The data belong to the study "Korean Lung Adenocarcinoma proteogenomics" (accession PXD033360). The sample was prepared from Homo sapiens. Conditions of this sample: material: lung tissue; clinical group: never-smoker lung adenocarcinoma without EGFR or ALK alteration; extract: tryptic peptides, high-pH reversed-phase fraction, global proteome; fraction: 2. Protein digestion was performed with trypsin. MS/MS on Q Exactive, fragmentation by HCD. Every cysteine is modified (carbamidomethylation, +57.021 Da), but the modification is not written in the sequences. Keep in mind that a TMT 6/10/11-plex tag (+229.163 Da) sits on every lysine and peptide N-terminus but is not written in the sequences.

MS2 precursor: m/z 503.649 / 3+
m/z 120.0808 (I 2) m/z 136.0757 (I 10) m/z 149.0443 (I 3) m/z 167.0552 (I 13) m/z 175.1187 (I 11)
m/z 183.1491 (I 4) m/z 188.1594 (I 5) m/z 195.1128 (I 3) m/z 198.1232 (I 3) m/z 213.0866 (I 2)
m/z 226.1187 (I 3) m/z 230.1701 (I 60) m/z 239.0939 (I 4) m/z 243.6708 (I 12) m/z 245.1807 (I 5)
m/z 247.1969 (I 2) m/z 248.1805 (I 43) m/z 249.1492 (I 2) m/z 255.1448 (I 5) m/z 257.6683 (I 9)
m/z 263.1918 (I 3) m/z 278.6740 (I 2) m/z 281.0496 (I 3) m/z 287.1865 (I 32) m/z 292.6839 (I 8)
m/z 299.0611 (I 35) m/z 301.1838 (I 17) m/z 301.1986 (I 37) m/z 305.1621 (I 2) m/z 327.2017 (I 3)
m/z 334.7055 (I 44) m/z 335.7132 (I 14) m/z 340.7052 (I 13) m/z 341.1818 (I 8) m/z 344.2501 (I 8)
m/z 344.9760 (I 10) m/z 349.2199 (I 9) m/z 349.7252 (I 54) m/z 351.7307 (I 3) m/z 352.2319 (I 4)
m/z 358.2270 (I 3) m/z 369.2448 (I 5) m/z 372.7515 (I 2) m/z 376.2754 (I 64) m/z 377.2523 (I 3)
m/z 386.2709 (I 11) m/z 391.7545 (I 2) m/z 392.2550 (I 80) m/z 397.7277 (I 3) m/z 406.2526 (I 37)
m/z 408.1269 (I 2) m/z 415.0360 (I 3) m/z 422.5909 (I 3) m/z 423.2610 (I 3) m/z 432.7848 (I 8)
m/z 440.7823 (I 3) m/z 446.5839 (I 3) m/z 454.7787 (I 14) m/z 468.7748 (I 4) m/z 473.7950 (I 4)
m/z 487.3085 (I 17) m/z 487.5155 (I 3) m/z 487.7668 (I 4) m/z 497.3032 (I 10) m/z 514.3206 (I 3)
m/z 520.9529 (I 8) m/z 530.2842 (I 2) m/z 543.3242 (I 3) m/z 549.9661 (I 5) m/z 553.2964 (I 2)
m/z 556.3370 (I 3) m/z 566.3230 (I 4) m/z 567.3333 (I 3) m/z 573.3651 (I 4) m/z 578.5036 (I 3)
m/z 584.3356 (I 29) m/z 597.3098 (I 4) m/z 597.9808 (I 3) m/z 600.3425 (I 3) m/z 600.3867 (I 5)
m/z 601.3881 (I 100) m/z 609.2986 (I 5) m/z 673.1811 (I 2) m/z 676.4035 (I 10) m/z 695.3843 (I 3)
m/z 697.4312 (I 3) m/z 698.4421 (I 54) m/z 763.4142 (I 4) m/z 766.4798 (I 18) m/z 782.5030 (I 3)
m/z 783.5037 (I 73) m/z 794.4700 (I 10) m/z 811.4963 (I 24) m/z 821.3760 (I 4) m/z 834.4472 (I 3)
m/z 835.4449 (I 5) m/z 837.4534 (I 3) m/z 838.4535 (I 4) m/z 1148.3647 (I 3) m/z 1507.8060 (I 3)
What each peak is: 376.2754 [y1+], 601.3881 [y3+], 301.1986 [y3++], 698.4421 [y4+], 349.7252 [y4++], 386.2709 [b1+], 257.6683 [b2++], 301.1838 [b3++], 811.4963 [b5+], 406.2526 [b5++], 454.7787 [b6++], 567.3333 [b8++], 487.3085 [y2-NH3+], 292.6839 [y3-NH3++], 497.3032 [b2-NH3+], 584.3356 [b3-NH3+], 340.7052 [b4-H2O++], 794.4700 [b5-NH3+], 573.3651 [a3+], 783.5037 [a5+], 195.1128 [internal PP], 198.1232 [internal PQ-CO], 226.1187 [internal PQ], 230.1701 [whole tag]
Rank 1: RQSPLPPQK - 99%
Matched intensity: 54% | Protein match: Protein SET (SET, Q01105) | Protein's organism: Homo sapiens